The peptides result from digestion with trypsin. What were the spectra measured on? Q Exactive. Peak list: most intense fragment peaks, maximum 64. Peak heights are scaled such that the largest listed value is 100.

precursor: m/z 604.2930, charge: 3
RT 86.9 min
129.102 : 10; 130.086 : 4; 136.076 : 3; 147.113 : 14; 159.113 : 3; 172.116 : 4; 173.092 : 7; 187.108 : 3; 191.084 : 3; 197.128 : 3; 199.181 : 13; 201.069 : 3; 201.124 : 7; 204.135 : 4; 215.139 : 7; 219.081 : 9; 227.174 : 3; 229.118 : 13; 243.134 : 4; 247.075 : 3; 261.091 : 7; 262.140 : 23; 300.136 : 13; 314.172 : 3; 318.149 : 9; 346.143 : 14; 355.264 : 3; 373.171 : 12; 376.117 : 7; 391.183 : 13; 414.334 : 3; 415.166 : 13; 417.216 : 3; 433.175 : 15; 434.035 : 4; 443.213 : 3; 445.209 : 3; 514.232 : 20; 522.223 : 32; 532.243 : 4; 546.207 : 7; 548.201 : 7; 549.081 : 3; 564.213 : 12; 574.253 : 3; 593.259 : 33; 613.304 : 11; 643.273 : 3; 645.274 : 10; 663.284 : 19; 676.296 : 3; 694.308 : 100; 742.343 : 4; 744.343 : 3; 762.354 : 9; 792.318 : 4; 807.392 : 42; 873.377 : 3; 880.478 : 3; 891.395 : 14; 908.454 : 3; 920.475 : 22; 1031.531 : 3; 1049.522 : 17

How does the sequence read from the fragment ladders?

The 3+ precursor at m/z 604.2930 corresponds to a neutral mass of 1809.857 Da.

y-ion ladder, read starting at the C-terminus, from H2O plus a proton (19.018):
y1 147.113: +128.095 = K
y2 262.140: +115.027 = D
y3 391.183: +129.043 = E
y4 522.223: +131.040 = M
y5 593.259: +71.036 = A
y6 694.308: +101.049 = T
y7 807.392: +113.084 = L/I
y8 920.475: +113.083 = L/I
y9 1049.522: +129.047 = E
How far from the last y ion to MH+? 761.34 = a gap of unknown composition

The b-ion series, read from the N-terminus, with a start of 1.007 (one proton):
b2 219.081: +218.074 = a mass that would fit A + M(+15.99), or M + S
b3 318.149: +99.068 = V
b5 564.213: +246.064 = a mass that would fit D + M
b6 663.284: +99.071 = V
b7 762.354: +99.070 = V
b8 891.395: +129.041 = E

From these steps alone: {218.074}V{246.064}VVELLTAMEDK. Each L may be isoleucine.

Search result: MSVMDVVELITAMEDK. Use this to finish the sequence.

The gap of 218.074 is MS, calculated 218.073.
The gap of 246.064 is MD, calculated 246.067.
Peptide mass: 1809.856 Da (calculated).

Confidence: near certain
What each peak is:
129.102 y1-H2O+
130.086 y1-NH3+
147.113 y1+
159.113 SV-CO internal
173.092 TA internal
187.108 SV internal
191.084 a2+
197.128 IT-H2O internal
199.181 LI-CO internal
201.069 b2-H2O+
201.124 VE-CO internal
215.139 IT internal
219.081 b2+
227.174 LI internal
229.118 VE internal
243.134 EL internal
247.075 MD internal
261.091 ME internal
262.140 y2+
300.136 b3-H2O+
314.172 DVV internal
318.149 b3+
346.143 VMD internal
373.171 y3-H2O+
376.117 MED internal
391.183 y3+
417.216 ITAM internal
433.175 SVMD internal
443.213 DVVE internal
445.209 VMDV internal
522.223 y4+
546.207 b5-H2O+
564.213 b5+
593.259 y5+
645.274 b6-H2O+
663.284 b6+
676.296 y6-H2O+
694.308 y6+
744.343 b7-H2O+
762.354 b7+
807.392 y7+
873.377 b8-H2O+
891.395 b8+
920.475 y8+
1049.522 y9+